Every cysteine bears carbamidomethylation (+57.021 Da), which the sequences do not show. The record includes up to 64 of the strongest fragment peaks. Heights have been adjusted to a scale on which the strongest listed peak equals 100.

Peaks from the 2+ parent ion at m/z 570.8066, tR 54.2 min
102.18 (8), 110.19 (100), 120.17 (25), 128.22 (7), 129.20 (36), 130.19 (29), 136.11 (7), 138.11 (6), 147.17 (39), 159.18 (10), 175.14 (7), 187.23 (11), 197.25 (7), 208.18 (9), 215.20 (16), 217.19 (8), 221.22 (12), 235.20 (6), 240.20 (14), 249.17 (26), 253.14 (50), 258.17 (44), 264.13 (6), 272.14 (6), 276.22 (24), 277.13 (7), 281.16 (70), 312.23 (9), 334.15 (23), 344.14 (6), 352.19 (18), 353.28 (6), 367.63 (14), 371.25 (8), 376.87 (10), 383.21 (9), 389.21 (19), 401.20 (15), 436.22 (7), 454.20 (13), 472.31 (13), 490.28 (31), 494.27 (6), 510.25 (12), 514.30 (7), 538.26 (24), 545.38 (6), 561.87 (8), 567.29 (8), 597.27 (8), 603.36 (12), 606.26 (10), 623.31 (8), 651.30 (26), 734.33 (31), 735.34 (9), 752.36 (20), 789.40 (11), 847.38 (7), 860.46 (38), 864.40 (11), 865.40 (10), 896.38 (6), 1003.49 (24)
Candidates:
1. HE(me)AWITLEK (0.90)
Error: +1.0 ppm | Bond coverage: 8 of 8 | Residues the ladder does not order: none
Peak assignments:
y1-H2O: 129.20
y1: 147.17
Imm-W: 159.18
a2: 253.14
y2-H2O: 258.17
b2-NH3: 264.13
y2: 276.22
b2: 281.16
b3-H2O: 334.15
b3: 352.19
b3 M+1: 353.28
y3-H2O: 371.25
b6 2+: 376.87
y3: 389.21
y4-H2O: 472.31
y4: 490.28
a4: 510.25
b4: 538.26
parent-H2O 2+: 561.87
y5: 603.36
a5: 623.31
b5: 651.30
b6-H2O: 734.33
b6-H2O M+1: 735.34
b6: 752.36
y6: 789.40
b7-H2O: 847.38
y7: 860.46
y8: 1003.49

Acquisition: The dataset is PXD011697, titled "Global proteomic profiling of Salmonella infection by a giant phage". In terms of species, the sample is from Salmonella phage SPN3US. Recorded for this sample: material: cells; medium: M9CA medium with glucose. Proteins were cut into peptides with trypsin. Instrument for these spectra: Orbitrap Fusion Lumos. Fragments were measured at unit resolution, so match them within 0.5 m/z.